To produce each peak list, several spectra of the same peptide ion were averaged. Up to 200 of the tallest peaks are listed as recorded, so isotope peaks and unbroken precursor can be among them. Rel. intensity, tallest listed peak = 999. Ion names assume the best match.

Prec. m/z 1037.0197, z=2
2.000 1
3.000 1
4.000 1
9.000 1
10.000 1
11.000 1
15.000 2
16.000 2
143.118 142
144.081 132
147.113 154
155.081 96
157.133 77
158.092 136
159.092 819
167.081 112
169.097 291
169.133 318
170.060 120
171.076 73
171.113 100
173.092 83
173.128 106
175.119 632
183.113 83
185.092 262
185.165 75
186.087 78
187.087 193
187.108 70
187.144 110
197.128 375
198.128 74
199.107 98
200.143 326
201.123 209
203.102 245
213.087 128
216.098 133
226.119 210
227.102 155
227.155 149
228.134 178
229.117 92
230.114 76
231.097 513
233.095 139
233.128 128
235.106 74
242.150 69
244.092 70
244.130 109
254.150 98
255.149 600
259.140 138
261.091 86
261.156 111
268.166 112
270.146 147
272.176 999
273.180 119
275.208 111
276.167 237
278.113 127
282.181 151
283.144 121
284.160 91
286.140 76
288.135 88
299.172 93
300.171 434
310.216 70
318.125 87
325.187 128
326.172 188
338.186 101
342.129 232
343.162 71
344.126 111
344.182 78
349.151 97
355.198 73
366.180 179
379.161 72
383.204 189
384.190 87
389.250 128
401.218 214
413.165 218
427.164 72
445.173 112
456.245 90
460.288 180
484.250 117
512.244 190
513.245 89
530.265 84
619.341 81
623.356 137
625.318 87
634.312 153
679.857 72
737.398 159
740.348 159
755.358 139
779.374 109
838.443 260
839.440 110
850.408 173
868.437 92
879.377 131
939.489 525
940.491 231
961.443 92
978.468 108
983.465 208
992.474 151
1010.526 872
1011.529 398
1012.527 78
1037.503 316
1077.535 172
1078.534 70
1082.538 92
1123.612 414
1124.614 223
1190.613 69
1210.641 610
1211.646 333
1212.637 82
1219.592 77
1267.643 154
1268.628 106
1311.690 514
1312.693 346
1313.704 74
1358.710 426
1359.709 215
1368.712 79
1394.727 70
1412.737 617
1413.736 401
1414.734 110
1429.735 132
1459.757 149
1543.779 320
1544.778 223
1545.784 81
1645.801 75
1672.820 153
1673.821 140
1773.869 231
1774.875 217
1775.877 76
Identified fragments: 175.12: y1+ | 276.17: y2+ | 389.25: y3+ | 460.29: y4+ | 623.36: y5+ | 737.40: y6+ | 838.44: y7+ | 939.49: y8+ | 1010.53: y9+ | 1123.61: y10+ | 1210.64: y11+ | 1311.69: y12+ | 1412.74: y13+ | 1543.78: y14+ | 1672.82: y15+ | 1773.87: y16+ | 300.17: b2+ | 401.22: b3+ | 530.27: b4+ | 158.09: y1-NH3+ | 259.14: y2-NH3+ | 1394.73: y13-H2O+ | 383.20: b3-H2O+ | 272.18: a2+ | 155.08: internal-AT-H2O | 173.09: internal-AT | 173.13: internal-SL-CO | 183.11: internal-SL-H2O | 185.09: internal-TT-H2O | 201.12: internal-SL | 203.10: internal-TT | 213.09: internal-TE-H2O | 216.10: internal-TN | 231.10: internal-TE | 233.10: internal-MT | 235.11: internal-YA | 261.09: internal-EM | 278.11: internal-NY | 326.17: internal-LTE-H2O | 344.18: internal-LTE | 349.15: internal-NYA | 379.16: internal-TNY | 159.09: Imm-W | 273.18: a2+ iso1 | 839.44: y7+ iso1 | 940.49: y8+ iso1 | 1011.53: y9+ iso1 | 1012.53: y9+ iso2 | 1124.61: y10+ iso1 | 1211.65: y11+ iso1 | 1212.64: y11+ iso2 | 1312.69: y12+ iso1 | 1313.70: y12+ iso2 | 1413.74: y13+ iso1 | 1414.73: y13+ iso2 | 1544.78: y14+ iso1 | 1545.78: y14+ iso2 | 1673.82: y15+ iso1 | 1774.88: y16+ iso1 | 1775.88: y16+ iso2
Top hit: WLTEMTTSLATTNYAITR
Conf.: secure
Competing matches: -
Molecular formula: C91H145N23O30S | Bond coverage: 16 of 17 | Order not shown by the fragments: W1-L2

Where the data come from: Sample organism: Escherichia coli. How were the ions fragmented? By HCD.